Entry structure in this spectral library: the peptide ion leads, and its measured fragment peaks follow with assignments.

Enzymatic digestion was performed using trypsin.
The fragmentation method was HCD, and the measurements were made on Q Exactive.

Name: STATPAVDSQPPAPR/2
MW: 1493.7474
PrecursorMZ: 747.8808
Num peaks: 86
116.069 1
120.079 1
126.064 7
126.175 4
127.084 1
129.100 2
136.074 2
141.099 3
143.078 1
145.094 4
147.110 2
161.089 3
169.094 8
171.073 7
171.146 2
173.088 10
175.115 7
189.083 12
197.090 1
242.113 25 b3-H2O
242.135 2
243.112 2
244.161 2
246.152 2
258.104 2
260.124 13 b3
261.123 2
268.164 6 internal-PAV
270.145 3 internal-ATP
272.171 6 y2
315.165 7
316.149 8
317.144 3
325.151 3
333.175 4 a4
343.161 13 b4-H2O
343.201 1
347.225 2
361.172 24 b4
362.168 3
383.192 5 internal-PAVD
391.197 5
398.235 3
440.264 3 y4
473.242 3
504.272 2
511.244 3
529.258 2 b6
532.252 2
537.314 40 y5
558.787 2 y11-H2O²⁺
567.798 47 y11²⁺
568.783 3
569.351 2
580.268 3
587.306 5
596.309 12
598.281 5 internal-PAVDSQ
609.315 1 y12-H2O²⁺
610.317 4 b7-H2O
618.323 10 y12²⁺
628.323 2 b7
644.835 4 y13-H2O²⁺
665.373 3 y6
668.312 2
688.331 4
695.362 2 y14-H2O²⁺
695.852 2 y14-NH3²⁺
703.344 1
717.365 1
729.362 5
730.355 8
738.875 7 precursor-H2O²⁺
752.403 12 y7
773.343 2
867.431 28 y8
879.474 3
958.444 2 b10
966.498 17 y9
1016.540 2
1037.534 10 y10
1117.580 2
1134.589 100 y11
1191.611 3
1235.633 4 y12
1306.673 2 y13
P(correct): 0.99

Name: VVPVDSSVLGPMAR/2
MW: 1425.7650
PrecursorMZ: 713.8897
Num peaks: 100
114.724 3
120.081 25
129.103 6
133.043 3
136.076 23
143.118 10 internal-LG-CO
169.133 58 internal-VP-CO
171.112 5 internal-LG
171.149 35 a2
175.119 13 y1
183.113 3
183.149 4
185.092 5
185.165 16 internal-VL-CO
197.128 36 internal-VP
198.087 5
199.144 16 b2
200.138 6
211.144 3
213.086 3
213.160 6 internal-VL
228.134 5
229.093 3
233.165 43
242.150 6
246.155 4 y2
249.161 3
261.159 11
286.139 4
312.156 34 internal-PVD
318.181 17
320.160 12
327.129 3
333.188 4
345.140 3
371.155 4
381.177 2
399.186 15 internal-PVDS
405.249 4
433.250 5
446.273 4
450.197 3
468.207 9
474.249 18 y4
486.217 10 internal-PVDSS
521.249 5
531.270 71 y5
533.258 7
557.289 4 y11-H2O²⁺
567.277 17
572.288 12
585.287 12 internal-PVDSSV
589.794 7
597.313 3
605.817 10 y12-H2O²⁺
614.321 3
614.821 100 y12²⁺
620.297 3
644.354 55 y6
646.344 9
646.833 3
664.355 4 y13²⁺
680.356 5
696.369 4
698.375 11
705.365 2
707.350 7
730.364 3
732.365 4
743.422 18 y7
748.371 5
762.342 3
766.404 3
767.351 9
801.398 5
813.375 4
819.406 5
822.370 3
830.456 19 y8
868.563 15
879.393 10
880.401 10
896.397 17
917.488 24 y9
969.620 2
975.483 5
994.423 16
995.447 29
1006.460 7
1007.459 14
1014.495 4 y10-H2O
1032.513 77 y10
1046.517 17
1108.541 9
1131.580 15 y11
1143.554 4
1164.529 17
1165.532 28
1197.521 3
1228.633 46 y12
P(correct): 0.99

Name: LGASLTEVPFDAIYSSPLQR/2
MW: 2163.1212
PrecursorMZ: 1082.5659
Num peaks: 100
154.844 2
154.859 5
154.970 3
159.112 3
175.119 5 y1
187.107 3
201.123 2 internal-SL
242.149 2 b3
258.108 2
284.160 3
286.175 2
300.155 2 internal-DAI
301.117 3
311.170 4 b4-H2O
329.181 3 b4
330.164 2 internal-TEV
353.218 3
413.201 3
414.270 3 a5
424.256 2 b5-H2O
442.268 3 b5
447.223 2 internal-FDAI
452.249 3
461.248 6
470.263 3
512.273 3
513.317 5 y4
525.306 3 b6-H2O
541.259 3
551.320 3
569.332 2
583.308 3
587.329 2
594.292 2
600.346 4 y5
622.316 2
636.332 3
640.329 5
644.365 2 a7
654.344 7 b7-H2O
658.340 5
672.354 7 b7
673.325 12
682.378 4
687.379 6 y6
695.303 2
708.395 2
713.311 3
726.407 2
735.406 3
743.434 3 a8
753.413 11 b8-H2O
771.423 9 b8
826.392 3
836.391 4
850.440 10 y7
861.412 2
876.416 2
920.445 2
947.458 5
956.480 3
963.526 3 y8
994.455 3
1011.472 5
1015.013 2
1015.518 4
1034.563 8 y9
1075.523 2
1078.494 3
1086.049 3
1086.554 4
1090.553 2
1124.570 2
1127.616 2
1143.555 2
1144.061 4
1149.587 3 y10
1179.081 2
1179.579 3
1205.578 6
1229.590 2
1241.552 4
1270.139 2
1270.618 5
1279.621 4 y11-NH3
1296.656 3 y11
1318.658 3
1328.668 6
1329.157 13
1378.191 2
1378.687 5
1393.710 100 y12
1428.735 2
1429.213 3
1479.739 4
1492.776 13 y13
1526.692 2
1529.754 2
1621.822 8 y14
1722.867 10 y15
P(correct): 0.99

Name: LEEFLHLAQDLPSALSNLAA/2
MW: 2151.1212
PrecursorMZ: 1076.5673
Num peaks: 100
157.133 3 internal-LA-CO
167.081 6 internal-PS-H2O
185.091 4 internal-PS
185.128 8 internal-LA
200.139 7 internal-NL-CO
202.082 13 internal-SN
228.134 12 internal-NL
238.118 19 internal-PSA-H2O
243.133 4 b2
244.092 3 internal-QD
256.129 12 internal-PSA
274.176 4 y3
297.155 4 internal-LSN-H2O
299.171 7 internal-NLA
315.165 28 internal-LSN
341.180 3
341.217 8
369.174 4
369.212 12 internal-LPSA
372.176 3 b3
386.202 16 internal-ALSN
400.258 4
428.252 7 internal-LSNL
438.234 8
456.242 7 internal-PSALS
475.249 4 y5
499.287 10
519.243 3 b4
535.248 6
552.275 9
553.264 6
565.272 4
570.283 14 internal-PSALSN
588.331 4 y6
598.800 7 b10²⁺
632.328 3 b5
641.344 5
655.348 9 b11²⁺
665.361 6
666.347 8
678.355 7
683.370 32
717.355 7
726.362 5
737.383 7
738.379 8 b13-H2O²⁺
741.391 4 a6
747.386 4 b13²⁺
754.408 9
769.388 20 b6
773.897 14 b14-H2O²⁺
782.902 13 b14²⁺
796.453 5
825.440 5 y9-H2O
826.428 8 y9-NH3
839.442 8 b15²⁺
843.455 26 y9
854.477 4 a7
873.957 4 b16-H2O²⁺
874.450 6 b16-NH3²⁺
882.470 25 b7
882.961 5 b16²⁺
883.948 4
911.487 4
930.976 4 b17-H2O²⁺
931.477 7 b17-NH3²⁺
938.513 3
939.981 9 b17²⁺
953.506 23 b8
975.500 4
978.466 7
979.481 4
987.520 3 b18-H2O²⁺
988.018 7 b18-NH3²⁺
996.524 29 b18²⁺
1023.529 5 b19-NH3²⁺
1067.552 5 precursor-H2O²⁺
1068.553 6
1081.565 15 b9
1083.533 4
1110.579 4
1196.592 44 b10
1281.679 8 a11
1291.660 4 b11-H2O
1292.666 4 b11-H2O+i
1309.676 100 b11
1335.688 4
1344.749 7
1378.730 4 a12
1406.731 3 b12
1475.750 4 b13-H2O
1476.749 4 b13-H2O+i
1493.759 7 b13
1546.789 6 b14-H2O
1564.798 17 b14
1677.882 20 b15
1696.941 4
1747.904 4
1764.909 5 b16
1878.964 4 b17
P(correct): 0.99

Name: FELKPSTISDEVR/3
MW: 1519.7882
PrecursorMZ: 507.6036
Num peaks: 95
111.502 2
115.087 2
116.071 2
120.081 75 imm F
129.102 47
136.076 2
143.118 5
157.060 1
157.097 2 internal-PS-CO
158.092 2 y1-NH3
161.092 4 internal-ST-CO
175.071 1 internal-SD-CO
175.119 12 y1
185.092 2 internal-PS
185.128 2
186.091 4
187.144 3 internal-TI-CO
189.087 2 internal-ST
201.123 3 internal-IS
203.067 3 internal-SD
215.138 2 internal-TI
221.128 1
242.186 9 internal-LK
249.123 37 a2
257.160 2 y2-NH3
268.128 3 internal-PST-H2O
274.187 20 y2
277.118 28 b2
286.139 3 internal-PST
288.203 2
294.142 1 y5-H2O²⁺
303.145 3 y5²⁺
332.109 3 internal-SDE
359.691 1 y6²⁺
369.211 2
371.123 2
371.228 2 internal-ELK
379.215 1
384.206 4
385.218 2 y3-H2O
390.203 6 b3
393.211 3 b7-H2O²⁺
396.222 2
400.256 1
401.210 2 y7-H2O²⁺
402.217 2 b7²⁺
403.229 18 y3
414.233 5 internal-KPST
442.227 2
444.763 2
488.319 2
489.716 1
491.299 2
493.251 3 y9-H2O²⁺
494.191 4
499.322 2
502.256 13 y9²⁺
503.239 7
509.308 3
518.254 19 y4
527.320 4
529.253 3
543.792 3
557.297 2 y10-H2O²⁺
557.794 2 y10-NH3²⁺
566.303 7 y10²⁺
573.779 2
587.275 2 y5-H2O
588.265 2 y5-NH3
589.364 2
594.313 4
602.321 2
605.288 100 y5
612.405 3
622.843 5 y11²⁺
649.827 2
658.833 3
667.846 3
678.362 6 y12-H2O²⁺
684.354 2
687.366 3 y12²⁺
702.368 2
718.372 13 y6
767.408 3
775.432 1 a7
785.418 15 b7-H2O
803.429 25 b7
819.424 4 y7
842.492 2
900.506 2
906.451 4 y8
916.506 2 b8
967.486 2
985.488 3 y9-H2O
1003.504 36 y9
P(correct): 0.99

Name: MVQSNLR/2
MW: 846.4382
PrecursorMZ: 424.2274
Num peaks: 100
61.012 3
63.543 4
63.546 15
70.066 35
72.082 40 imm V
74.061 32
84.045 16 imm Q-NH3
84.081 32
86.097 49 imm L/I
87.056 9 imm N
88.040 5
96.818 17
101.071 35 imm Q
102.055 3
104.053 61 imm M
110.072 15
112.087 4 imm R-NH3
120.081 32
126.055 4
127.087 20
129.066 4
129.102 61
130.086 9
134.045 21
136.076 12
143.118 4
147.113 5
154.050 4
155.082 39
158.101 29
159.076 5
165.102 9
169.134 15
171.077 5
171.112 3
173.056 3
173.128 16
175.106 4
175.119 45 y1
185.103 15
186.123 3
187.090 11
189.087 29
191.066 25
197.128 12
198.087 3
200.139 9
201.123 3
203.103 8
203.121 100 a2
204.135 4
214.155 11
216.098 4
217.081 29
228.134 5
229.095 3
231.115 19 b2
232.140 17
233.165 5
241.644 4
273.053 4
292.114 4
292.144 7
298.176 4
300.166 13 y5-H2O²⁺
300.662 4 y5-NH3²⁺
311.672 3
315.180 3
315.683 12
323.180 4
332.229 5
345.223 14
364.149 4
369.199 24
371.202 9
378.717 3
380.197 3
391.702 11
392.195 4
393.161 4
400.701 12
401.205 20
402.243 8 y3
414.757 4
446.272 4
482.284 13
489.277 27 y4
539.302 4
543.291 5
560.314 15
588.312 3
590.304 9
599.321 3 y5-H2O
600.306 10 y5-NH3
606.269 5
617.335 66 y5
629.354 15
632.370 10
653.371 3
716.406 9 y6
P(correct): 0.99